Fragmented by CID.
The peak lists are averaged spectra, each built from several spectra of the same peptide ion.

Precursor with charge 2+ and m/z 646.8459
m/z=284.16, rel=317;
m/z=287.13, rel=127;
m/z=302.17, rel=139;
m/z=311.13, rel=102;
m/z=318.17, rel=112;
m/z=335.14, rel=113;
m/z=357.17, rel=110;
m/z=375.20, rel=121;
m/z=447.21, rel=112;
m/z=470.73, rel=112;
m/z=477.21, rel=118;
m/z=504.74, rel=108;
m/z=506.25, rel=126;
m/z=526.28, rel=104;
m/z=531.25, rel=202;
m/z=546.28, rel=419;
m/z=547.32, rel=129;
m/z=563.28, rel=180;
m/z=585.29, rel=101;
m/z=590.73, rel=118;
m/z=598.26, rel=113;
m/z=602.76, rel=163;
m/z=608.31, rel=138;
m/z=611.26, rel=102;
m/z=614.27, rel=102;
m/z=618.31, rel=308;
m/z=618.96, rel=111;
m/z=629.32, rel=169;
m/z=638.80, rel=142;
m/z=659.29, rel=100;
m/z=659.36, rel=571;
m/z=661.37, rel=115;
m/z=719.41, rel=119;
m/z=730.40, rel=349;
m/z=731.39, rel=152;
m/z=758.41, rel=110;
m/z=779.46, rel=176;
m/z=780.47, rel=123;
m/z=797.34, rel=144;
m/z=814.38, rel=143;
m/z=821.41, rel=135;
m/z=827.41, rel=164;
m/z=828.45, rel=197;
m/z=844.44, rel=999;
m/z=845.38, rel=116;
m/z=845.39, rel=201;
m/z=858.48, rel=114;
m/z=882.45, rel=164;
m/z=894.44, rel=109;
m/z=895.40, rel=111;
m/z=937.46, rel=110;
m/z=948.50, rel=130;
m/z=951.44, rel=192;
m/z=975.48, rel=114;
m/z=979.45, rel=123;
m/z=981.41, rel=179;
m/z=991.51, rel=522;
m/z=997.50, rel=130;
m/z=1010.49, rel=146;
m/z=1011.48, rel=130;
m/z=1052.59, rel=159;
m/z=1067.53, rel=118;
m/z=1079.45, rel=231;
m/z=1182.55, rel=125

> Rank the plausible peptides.
STLFNAIVENGK (secure, 99%)

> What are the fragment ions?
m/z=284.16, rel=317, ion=b3-H2O;
m/z=287.13, rel=127, ion=?;
m/z=302.17, rel=139, ion=b3;
m/z=311.13, rel=102, ion=?;
m/z=318.17, rel=112, ion=y3;
m/z=335.14, rel=113, ion=?;
m/z=357.17, rel=110, ion=?;
m/z=375.20, rel=121, ion=int LFN;
m/z=447.21, rel=112, ion=y4;
m/z=470.73, rel=112, ion=?;
m/z=477.21, rel=118, ion=?;
m/z=504.74, rel=108, ion=?;
m/z=506.25, rel=126, ion=?;
m/z=526.28, rel=104, ion=?;
m/z=531.25, rel=202, ion=?;
m/z=546.28, rel=419, ion=y5;
m/z=547.32, rel=129, ion=?;
m/z=563.28, rel=180, ion=b5;
m/z=585.29, rel=101, ion=?;
m/z=590.73, rel=118, ion=?;
m/z=598.26, rel=113, ion=?;
m/z=602.76, rel=163, ion=?;
m/z=608.31, rel=138, ion=?;
m/z=611.26, rel=102, ion=?;
m/z=614.27, rel=102, ion=?;
m/z=618.31, rel=308, ion=?;
m/z=618.96, rel=111, ion=?;
m/z=629.32, rel=169, ion=?;
m/z=638.80, rel=142, ion=?;
m/z=659.29, rel=100, ion=?;
m/z=659.36, rel=571, ion=y6;
m/z=661.37, rel=115, ion=?;
m/z=719.41, rel=119, ion=?;
m/z=730.40, rel=349, ion=y7;
m/z=731.39, rel=152, ion=y7 isotope;
m/z=758.41, rel=110, ion=?;
m/z=779.46, rel=176, ion=?;
m/z=780.47, rel=123, ion=?;
m/z=797.34, rel=144, ion=?;
m/z=814.38, rel=143, ion=?;
m/z=821.41, rel=135, ion=?;
m/z=827.41, rel=164, ion=y8-NH3;
m/z=828.45, rel=197, ion=b8-H2O;
m/z=844.44, rel=999, ion=y8;
m/z=845.38, rel=116, ion=?;
m/z=845.39, rel=201, ion=?;
m/z=858.48, rel=114, ion=?;
m/z=882.45, rel=164, ion=?;
m/z=894.44, rel=109, ion=?;
m/z=895.40, rel=111, ion=?;
m/z=937.46, rel=110, ion=?;
m/z=948.50, rel=130, ion=?;
m/z=951.44, rel=192, ion=?;
m/z=975.48, rel=114, ion=b9;
m/z=979.45, rel=123, ion=?;
m/z=981.41, rel=179, ion=?;
m/z=991.51, rel=522, ion=y9;
m/z=997.50, rel=130, ion=?;
m/z=1010.49, rel=146, ion=?;
m/z=1011.48, rel=130, ion=?;
m/z=1052.59, rel=159, ion=?;
m/z=1067.53, rel=118, ion=?;
m/z=1079.45, rel=231, ion=?;
m/z=1182.55, rel=125, ion=?

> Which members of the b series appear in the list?
b3, b5 and b9.